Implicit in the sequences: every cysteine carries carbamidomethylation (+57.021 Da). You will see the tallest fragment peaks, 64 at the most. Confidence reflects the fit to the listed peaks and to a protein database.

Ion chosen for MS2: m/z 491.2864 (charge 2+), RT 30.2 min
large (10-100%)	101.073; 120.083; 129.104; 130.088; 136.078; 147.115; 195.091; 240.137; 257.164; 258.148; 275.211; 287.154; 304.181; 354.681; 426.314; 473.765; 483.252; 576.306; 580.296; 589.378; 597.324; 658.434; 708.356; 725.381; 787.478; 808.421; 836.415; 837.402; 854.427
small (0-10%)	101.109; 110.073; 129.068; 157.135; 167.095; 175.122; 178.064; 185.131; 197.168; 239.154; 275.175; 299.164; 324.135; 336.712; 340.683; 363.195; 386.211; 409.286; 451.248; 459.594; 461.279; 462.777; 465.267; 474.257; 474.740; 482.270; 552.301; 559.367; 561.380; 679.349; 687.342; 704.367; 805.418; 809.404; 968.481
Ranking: {"GHEVTAIVR": "99%"}
Calculated monoisotopic mass: 980.5403 Da; Cleavages seen: 5 of 8; Observed mass: 980.558 Da
Peaks accounted for: 195.09 [b2]; 787.48 [y7]; 658.43 [y6]; 257.16 [y2-NH3]; 324.14 [b3]; 167.10 [a2]; 559.37 [y5]; 462.78 [y8++]; 110.07 [immonium H]; 175.12 [y1]

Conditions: Sample conditions: material: bacterial cells; medium: meat simulation medium; time: exponential growth phase. Protein digestion was performed with trypsin. MS instrument: Q Exactive HF-X | fragmentation: HCD.